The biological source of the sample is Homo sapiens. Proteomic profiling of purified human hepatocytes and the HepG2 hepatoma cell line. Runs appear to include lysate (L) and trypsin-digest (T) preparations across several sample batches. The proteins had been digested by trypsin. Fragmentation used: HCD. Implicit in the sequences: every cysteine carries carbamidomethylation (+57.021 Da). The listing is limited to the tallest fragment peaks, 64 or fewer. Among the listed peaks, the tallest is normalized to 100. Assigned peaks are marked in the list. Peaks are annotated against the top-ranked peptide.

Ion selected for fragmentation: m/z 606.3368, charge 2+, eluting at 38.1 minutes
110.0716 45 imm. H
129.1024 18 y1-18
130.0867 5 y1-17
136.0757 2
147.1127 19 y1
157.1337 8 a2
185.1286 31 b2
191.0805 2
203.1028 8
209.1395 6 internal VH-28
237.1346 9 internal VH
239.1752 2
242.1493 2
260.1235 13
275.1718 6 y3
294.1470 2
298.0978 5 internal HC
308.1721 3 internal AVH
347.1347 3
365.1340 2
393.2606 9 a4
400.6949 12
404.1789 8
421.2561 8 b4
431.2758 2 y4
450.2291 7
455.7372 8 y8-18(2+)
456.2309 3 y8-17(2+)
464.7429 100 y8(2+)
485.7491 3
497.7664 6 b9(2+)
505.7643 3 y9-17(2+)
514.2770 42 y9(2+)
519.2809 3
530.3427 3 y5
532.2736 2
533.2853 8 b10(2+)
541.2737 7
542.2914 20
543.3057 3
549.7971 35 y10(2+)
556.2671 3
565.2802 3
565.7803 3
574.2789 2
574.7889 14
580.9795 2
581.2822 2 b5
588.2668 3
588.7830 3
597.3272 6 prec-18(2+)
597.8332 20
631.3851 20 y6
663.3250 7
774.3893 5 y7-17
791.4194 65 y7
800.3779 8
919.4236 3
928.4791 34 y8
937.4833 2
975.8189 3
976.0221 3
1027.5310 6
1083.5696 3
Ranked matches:
  IAVHCTVRGAK (0.99)
Chemical formula: C51H90N18O14S
Precursor error: -1.2 ppm
Share of listed intensity explained: 73%
Protein match: Large ribosomal subunit protein uL5 (RPL11, P62913)
Protein positions: 68-78
Protein's organism: Homo sapiens
Neutral mass: 1210.659 Da